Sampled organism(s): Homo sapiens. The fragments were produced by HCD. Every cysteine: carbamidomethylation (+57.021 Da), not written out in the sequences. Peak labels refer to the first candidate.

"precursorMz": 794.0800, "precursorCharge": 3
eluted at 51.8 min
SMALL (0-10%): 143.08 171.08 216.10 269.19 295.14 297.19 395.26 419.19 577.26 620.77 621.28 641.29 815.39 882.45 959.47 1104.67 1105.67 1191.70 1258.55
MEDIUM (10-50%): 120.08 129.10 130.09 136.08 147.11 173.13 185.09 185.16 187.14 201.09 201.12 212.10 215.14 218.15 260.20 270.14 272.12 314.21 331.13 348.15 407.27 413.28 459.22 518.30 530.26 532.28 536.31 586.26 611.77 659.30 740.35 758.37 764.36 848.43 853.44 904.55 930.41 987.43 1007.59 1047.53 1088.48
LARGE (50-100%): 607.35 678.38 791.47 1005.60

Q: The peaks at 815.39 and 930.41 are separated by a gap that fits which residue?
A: Gap of 115.02 observed, consistent with residue mass 115.03 for aspartate (D).

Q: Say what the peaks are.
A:
147.11  y_1
260.20  y_2
407.27  y_3
536.31  y_4
607.35  y_5
678.38  y_6
791.47  y_7
904.55  y_8
1005.60  y_9
1104.67  y_10
1191.70  y_11
459.22  b_4
530.26  b_5
659.30  b_6
758.37  b_7
815.39  b_8
930.41  b_9
987.43  b_10
1088.48  b_11
129.10  y_1-H2O
130.09  y_1-NH3
518.30  y_4-H2O
641.29  b_6-H2O
740.35  b_7-H2O
586.26  b_12-H2O(2+)
1258.55  b_13-H2O
143.08  AA internal
173.13  VT-CO internal
187.14  TL-CO internal
201.09  AE internal
201.12  VT internal
215.14  TL internal
216.10  SQ internal
272.12  VGD internal
314.21  VTL internal
331.13  SQD internal
348.15  AEF internal
419.19  AAEF internal
120.08  immonium F
1105.67  y_10 iso1

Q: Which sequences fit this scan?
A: KSQDAEVGDGTTSVTLLAAEFLK [0.99]

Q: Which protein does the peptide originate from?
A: T-complex protein 1 subunit eta (CCT7, Q99832), residues 84 to 106.